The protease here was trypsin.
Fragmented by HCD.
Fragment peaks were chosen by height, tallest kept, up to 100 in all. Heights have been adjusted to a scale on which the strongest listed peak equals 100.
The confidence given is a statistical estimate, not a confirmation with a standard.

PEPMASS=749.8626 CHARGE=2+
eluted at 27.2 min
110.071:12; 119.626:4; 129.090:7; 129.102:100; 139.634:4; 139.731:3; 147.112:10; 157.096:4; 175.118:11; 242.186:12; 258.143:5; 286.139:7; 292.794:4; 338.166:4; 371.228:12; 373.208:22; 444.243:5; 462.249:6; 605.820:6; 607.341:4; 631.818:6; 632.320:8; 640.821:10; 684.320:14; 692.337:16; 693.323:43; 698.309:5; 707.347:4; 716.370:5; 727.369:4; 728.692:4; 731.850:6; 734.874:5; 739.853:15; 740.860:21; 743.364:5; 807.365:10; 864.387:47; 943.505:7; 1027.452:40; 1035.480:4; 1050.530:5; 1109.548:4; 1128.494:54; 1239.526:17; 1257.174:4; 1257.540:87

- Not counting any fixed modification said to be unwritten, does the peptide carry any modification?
  Nope.

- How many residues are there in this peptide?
  Residues: 13.

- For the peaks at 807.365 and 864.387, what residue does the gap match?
  The distance between the peaks is 57.022, which fits the residue mass of glycine (G), 57.021.

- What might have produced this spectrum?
  IKETYGDTEAICR [near certain]

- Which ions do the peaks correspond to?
  175.118 → y1
242.186 → b2
258.143 → KE internal
371.228 → b3
462.249 → y4
684.320 → y12-H2O²⁺
692.337 → y6
693.323 → y12²⁺
740.860 → prec-H2O²⁺
807.365 → y7
864.387 → y8
1027.452 → y9
1128.494 → y10
1239.526 → y11-H2O
1257.540 → y11

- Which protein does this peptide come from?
  Plasma membrane calcium-transporting ATPase 2 (ATP2B2, Q01814, Homo sapiens), residues 46 to 58; it is shared, with other genes numbering 1.

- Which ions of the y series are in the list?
  y1, y4, y6, y7, y8, y9, y10, y11 and y12.

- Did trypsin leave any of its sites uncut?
  1 altogether: after K2.

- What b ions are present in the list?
  b2 and b3.